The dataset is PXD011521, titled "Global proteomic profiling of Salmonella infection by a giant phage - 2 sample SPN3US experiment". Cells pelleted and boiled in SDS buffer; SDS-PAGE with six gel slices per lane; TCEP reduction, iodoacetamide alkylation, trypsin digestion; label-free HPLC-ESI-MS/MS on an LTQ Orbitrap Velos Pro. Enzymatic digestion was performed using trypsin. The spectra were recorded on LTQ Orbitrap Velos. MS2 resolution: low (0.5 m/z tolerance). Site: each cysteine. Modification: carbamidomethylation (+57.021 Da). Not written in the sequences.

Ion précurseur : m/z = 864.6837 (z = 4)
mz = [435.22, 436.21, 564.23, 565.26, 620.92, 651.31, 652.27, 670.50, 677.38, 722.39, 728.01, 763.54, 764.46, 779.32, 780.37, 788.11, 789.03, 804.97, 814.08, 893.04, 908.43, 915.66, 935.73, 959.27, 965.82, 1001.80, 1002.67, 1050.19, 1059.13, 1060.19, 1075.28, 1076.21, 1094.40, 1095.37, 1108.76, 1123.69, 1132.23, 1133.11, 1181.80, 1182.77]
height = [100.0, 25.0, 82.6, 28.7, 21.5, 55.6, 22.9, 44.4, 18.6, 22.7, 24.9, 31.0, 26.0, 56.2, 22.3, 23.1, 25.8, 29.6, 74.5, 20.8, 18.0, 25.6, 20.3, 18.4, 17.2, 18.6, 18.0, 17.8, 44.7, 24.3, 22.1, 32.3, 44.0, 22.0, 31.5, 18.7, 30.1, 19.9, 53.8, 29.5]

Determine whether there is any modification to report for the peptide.
Modified: yes (oxidation on M11).

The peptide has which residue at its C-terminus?
Arginine (R).

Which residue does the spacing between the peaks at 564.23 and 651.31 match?
Gap of 87.08 observed, consistent with residue mass 87.03 for serine (S).

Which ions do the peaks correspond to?
- 435.22: y3+ +PYR
- 564.23: y4+ +E
- 651.31: y5+ +S
- 722.39: y6+ +A
- 779.32: y7+ +G
- 908.43: y8+ +E
- 1094.40: y10+ +GE
- 915.66: y17++
- 1001.80: y19++ +AT
- 1059.13: y20++ +D
- 1108.76: y21++ +V
- 677.38: b6+
- 620.92: b11++
- 670.50: b12++ +V
- 728.01: b13++ +D
- 763.54: b14++ +A
- 814.08: b15++ +T
- 1132.23: b21++
- 1181.80: b22++ +V
- 1050.19: y20-H2O++
- 436.21: y3+ isotope
- 565.26: y4+ isotope
- 652.27: y5+ isotope
- 780.37: y7+ isotope
- 1095.37: y10+ isotope

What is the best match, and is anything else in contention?
DIHVLVSELSM[+15.9949]VDATPELLALVGEEGASEPYR
ID confidence: very high, 99%